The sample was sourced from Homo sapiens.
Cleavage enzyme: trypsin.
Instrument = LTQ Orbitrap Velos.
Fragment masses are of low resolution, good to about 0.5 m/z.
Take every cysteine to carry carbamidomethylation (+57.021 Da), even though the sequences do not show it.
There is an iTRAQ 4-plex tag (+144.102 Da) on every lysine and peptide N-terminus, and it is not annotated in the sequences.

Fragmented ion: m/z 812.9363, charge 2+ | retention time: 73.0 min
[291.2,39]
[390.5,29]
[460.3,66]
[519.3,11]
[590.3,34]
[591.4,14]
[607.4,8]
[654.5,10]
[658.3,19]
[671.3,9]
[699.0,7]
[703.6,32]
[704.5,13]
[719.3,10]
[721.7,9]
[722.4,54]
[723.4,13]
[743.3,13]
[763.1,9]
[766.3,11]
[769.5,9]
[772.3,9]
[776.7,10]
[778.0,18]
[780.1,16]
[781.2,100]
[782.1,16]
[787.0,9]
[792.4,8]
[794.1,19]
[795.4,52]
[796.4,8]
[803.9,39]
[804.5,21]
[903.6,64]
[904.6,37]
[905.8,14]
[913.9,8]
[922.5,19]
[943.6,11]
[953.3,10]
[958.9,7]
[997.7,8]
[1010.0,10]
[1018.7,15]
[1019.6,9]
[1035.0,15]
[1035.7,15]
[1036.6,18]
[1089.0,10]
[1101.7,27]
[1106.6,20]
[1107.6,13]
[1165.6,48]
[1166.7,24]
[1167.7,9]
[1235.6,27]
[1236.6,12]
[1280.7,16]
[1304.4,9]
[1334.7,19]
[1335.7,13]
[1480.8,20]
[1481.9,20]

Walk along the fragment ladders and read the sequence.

The precursor appears at m/z 812.9363 with charge 2+; its neutral mass is 1623.858 Da.

y series read C-terminus first; origin at water plus a proton (19.018):
y1 291.2: +272.2 = K(+144.10)
y2 390.5: +99.3 = V
y3 519.3: +128.8 = E
y4 590.3: +71.0 = A
y5 703.6: +113.3 = L/I
y7 903.6: +200.0 = a gap that fits A + E, or L/I + S, or T + V (order open)
y8 1018.7: +115.1 = D
y9 1165.6: +146.9 = perhaps F, or M(+15.99)
y10 1280.7: +115.1 = D
Subtracting the last y ion from MH+: 344.2 = a gap that fits A + E, or L/I + S, or T + V, after taking off the terminal +144.10 (order open)

The b ions, taken from the N-terminus, build up from a proton (1.007):
b 460.3: +459.3 = a gap that fits E + W, after taking off the terminal +144.10 (order open)
b 607.4: +147.1 = perhaps F, or M(+15.99)
b 722.4: +115.0 = D
b 922.5: +200.1 = a gap that fits A + E, or L/I + S, or T + V (order open)
b 1106.6: +184.1 = a gap that fits A + L/I, or P + S (order open)
b 1235.6: +129.0 = E
b 1334.7: +99.1 = V
MH+ - H2O - last b ion: 272.2 = K(+144.10)

So far the sequence reads [344.2 Da]D[147.1 Da]D[200.1 Da]LAEVK, with masses in place of the unread parts. L is written for L/I.

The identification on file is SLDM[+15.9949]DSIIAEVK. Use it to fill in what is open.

[+144.1021]-SL weighs 344.218, for the gap of 344.2.
M[+15.9949] weighs 147.035, for the gap of 147.1.
SI weighs 200.116, for the gap of 200.1.
Whole peptide: calculated 1623.863 Da, measured 1623.858.

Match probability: 99%
Assignments: 291.2 -> y1; 390.5 -> y2; 460.3 -> b3; 519.3 -> y3; 590.3 -> y4; 591.4 -> y4 13C; 607.4 -> b4; 703.6 -> y5; 704.5 -> y5 13C; 722.4 -> b5; 723.4 -> b5 13C; 803.9 -> precursor-H2O++; 903.6 -> y7; 904.6 -> y7 13C; 922.5 -> b7; 1018.7 -> y8; 1019.6 -> y8 13C; 1106.6 -> b9; 1107.6 -> b9 13C; 1165.6 -> y9; 1166.7 -> y9 13C; 1235.6 -> b10; 1236.6 -> b10 13C; 1280.7 -> y10; 1334.7 -> b11; 1335.7 -> b11 13C